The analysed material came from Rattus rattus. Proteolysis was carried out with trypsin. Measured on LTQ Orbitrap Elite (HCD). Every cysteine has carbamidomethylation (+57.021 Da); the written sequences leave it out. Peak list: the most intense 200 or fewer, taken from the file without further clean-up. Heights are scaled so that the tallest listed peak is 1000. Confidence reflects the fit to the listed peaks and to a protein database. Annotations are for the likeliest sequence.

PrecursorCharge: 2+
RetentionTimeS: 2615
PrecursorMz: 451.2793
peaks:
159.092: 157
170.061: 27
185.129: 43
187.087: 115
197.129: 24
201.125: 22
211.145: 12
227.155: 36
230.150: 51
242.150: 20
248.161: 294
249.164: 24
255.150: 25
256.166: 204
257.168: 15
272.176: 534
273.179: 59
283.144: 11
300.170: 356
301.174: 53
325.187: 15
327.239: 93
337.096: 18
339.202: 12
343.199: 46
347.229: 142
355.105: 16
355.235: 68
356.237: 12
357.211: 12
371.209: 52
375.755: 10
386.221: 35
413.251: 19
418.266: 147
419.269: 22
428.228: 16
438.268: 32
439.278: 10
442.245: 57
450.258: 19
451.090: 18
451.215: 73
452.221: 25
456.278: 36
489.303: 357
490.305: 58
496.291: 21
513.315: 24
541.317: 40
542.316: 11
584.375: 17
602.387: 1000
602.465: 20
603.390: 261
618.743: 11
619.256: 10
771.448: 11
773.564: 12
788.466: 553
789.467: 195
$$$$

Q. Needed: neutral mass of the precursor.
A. The m/z less the proton mass (1.00728), all multiplied by 2, is 900.544 Da.

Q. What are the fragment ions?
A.
  248.161 y2+ +TK
  347.229 y3+ +V
  418.266 y4+ +A
  489.303 y5+ +A
  602.387 y6+ +L
  788.466 y7+ +W
  300.170 b2+ +IW
  413.251 b3+ +L
  230.150 y2-H2O+
  201.125 y4-NH3++
  584.375 y6-H2O+
  386.221 y7-NH3++
  272.176 a2+
  185.129 int. LA
  242.150 int. AAV
  256.166 int. LAA
  343.199 int. AAVT
  355.235 int. LAAV
  371.209 int. WLA
  442.245 int. WLAA
  159.092 imm W
  249.164 y2+ 13C
  257.168 int. LAA 13C
  273.179 a2+ 13C
  301.174 b2+ 13C
  356.237 int. LAAV 13C
  419.269 y4+ 13C
  490.305 y5+ 13C
  603.390 y6+ 13C
  789.467 y7+ 13C

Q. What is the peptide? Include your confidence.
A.
  IWLAAVTK [99%]

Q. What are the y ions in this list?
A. y2, y3, y4, y5, y6 and y7.

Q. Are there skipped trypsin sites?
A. It has none.